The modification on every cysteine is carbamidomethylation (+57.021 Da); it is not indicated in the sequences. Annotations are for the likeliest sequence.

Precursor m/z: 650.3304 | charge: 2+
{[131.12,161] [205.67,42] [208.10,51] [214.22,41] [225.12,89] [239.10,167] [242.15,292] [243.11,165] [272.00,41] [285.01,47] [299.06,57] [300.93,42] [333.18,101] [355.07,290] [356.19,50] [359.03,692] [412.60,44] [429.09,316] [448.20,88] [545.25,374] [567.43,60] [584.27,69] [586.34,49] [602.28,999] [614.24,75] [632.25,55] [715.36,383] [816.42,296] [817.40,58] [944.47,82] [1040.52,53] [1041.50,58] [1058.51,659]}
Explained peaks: 333.18: y3; 448.20: y4; 545.25: y5; 602.28: y6; 715.36: y7; 816.42: y8; 944.47: y9; 1058.51: y10; 242.15: b2; 356.19: b3; 584.27: y6-H2O; 1041.50: y10-NH3; 225.12: b2-NH3; 243.11: internal-QN
Assignment: LQNQTIGPN[+0.9840]GEK
Est. probability: 98%
Modified residues: deamidation on N9
Mass error: -0.3 ppm
Intensity explained: 61%
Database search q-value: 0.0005
Precursor neutral mass: 1298.646 Da
Order not fixed by the main ion series: L1-Q2, G10-K12

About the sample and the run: Species in the dataset: Spodoptera frugiperda and Trichoplusia ni. Proteins were subjected to digestion with trypsin. Multiply charged fragments may be listed at their singly charged m/z, since the data were charge-deconvoluted.